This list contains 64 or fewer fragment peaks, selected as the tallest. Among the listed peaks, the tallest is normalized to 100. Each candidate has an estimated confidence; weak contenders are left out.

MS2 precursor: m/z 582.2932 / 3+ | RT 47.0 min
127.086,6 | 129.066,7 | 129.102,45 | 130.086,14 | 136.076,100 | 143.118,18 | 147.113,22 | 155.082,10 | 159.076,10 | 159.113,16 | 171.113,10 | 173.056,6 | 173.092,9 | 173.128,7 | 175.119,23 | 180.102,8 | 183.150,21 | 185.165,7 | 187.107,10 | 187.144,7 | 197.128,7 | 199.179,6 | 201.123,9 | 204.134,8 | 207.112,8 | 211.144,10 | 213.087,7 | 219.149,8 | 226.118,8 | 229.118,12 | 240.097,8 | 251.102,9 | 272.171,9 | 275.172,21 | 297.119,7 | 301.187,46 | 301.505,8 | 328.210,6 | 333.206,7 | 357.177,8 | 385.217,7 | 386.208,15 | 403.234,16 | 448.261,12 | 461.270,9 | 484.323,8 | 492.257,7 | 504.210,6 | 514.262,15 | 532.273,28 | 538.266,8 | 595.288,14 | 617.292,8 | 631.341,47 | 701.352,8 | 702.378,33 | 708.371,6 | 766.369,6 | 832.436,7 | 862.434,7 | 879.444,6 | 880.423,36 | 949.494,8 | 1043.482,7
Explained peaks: 147.113 y1, 275.172 y3, 403.234 y4, 532.273 y5, 631.341 y6, 702.378 y7, 538.266 b4, 595.288 b5, 708.371 b6, 880.423 b8, 1043.482 b9, 129.102 y1-H2O, 130.086 y1-NH3, 201.123 y2-NH3, 385.217 y4-H2O, 514.262 y5-H2O, 129.066 GA internal, 143.118 GL-CO internal, 171.113 GL internal, 173.056 DG internal, 229.118 VE internal, 357.177 VEQ internal, 136.076 immonium Y
Potential peptides:
1) KFFDGLGDYAVEQGAK (99%)
Modified residues: none
Elemental formula: C80H117N19O25
Bonds covered: 10 of 15
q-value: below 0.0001
Taxon: Streptomyces peucetius

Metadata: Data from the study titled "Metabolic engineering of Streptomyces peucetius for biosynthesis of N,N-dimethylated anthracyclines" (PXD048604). Organism: Streptomyces peucetius subsp. caesius. Protease: trypsin. Fragmentation by HCD; spectra measured on Q Exactive HF.